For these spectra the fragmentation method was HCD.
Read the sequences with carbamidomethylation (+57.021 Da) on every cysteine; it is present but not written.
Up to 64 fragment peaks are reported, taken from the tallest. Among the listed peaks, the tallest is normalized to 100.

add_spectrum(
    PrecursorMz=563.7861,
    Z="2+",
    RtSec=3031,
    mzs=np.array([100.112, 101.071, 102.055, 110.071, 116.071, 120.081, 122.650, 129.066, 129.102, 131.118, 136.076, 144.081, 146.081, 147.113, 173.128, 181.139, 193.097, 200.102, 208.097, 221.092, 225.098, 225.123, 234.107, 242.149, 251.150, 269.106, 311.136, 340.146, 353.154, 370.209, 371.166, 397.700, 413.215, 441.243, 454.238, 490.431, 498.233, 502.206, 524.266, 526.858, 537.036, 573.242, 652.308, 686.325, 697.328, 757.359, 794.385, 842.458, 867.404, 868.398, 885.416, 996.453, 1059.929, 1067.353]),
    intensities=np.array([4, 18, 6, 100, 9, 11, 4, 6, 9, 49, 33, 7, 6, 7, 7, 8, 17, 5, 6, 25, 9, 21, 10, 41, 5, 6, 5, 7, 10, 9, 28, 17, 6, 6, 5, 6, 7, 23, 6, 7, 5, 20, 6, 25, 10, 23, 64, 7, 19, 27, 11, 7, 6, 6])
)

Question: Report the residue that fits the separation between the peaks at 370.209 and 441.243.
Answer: The two peaks differ by 71.034; this matches alanine (A), residue mass 71.037.

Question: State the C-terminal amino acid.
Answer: Glutamine, written Q.

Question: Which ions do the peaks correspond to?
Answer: 234.107 -> y2 +SQ, 371.166 -> y3 +H, 502.206 -> y4 +M, 573.242 -> y5 +A, 686.325 -> y6 +I, 757.359 -> y7 +A, 885.416 -> y8 +Q, 242.149 -> b2 +LQ, 370.209 -> b3 +Q, 441.243 -> b4 +A, 129.066 -> y1-H2O, 353.154 -> y3-H2O, 867.404 -> y8-H2O, 868.398 -> y8-NH3, 996.453 -> y9-NH3, 498.233 -> y9-H2O++, 225.123 -> b2-NH3, 200.102 -> QA internal, 225.098 -> HS internal, 269.106 -> MH internal, 101.071 -> imm. Q, 110.071 -> imm. H

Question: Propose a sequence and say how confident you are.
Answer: LQQAIAMHSQ, probability 0.99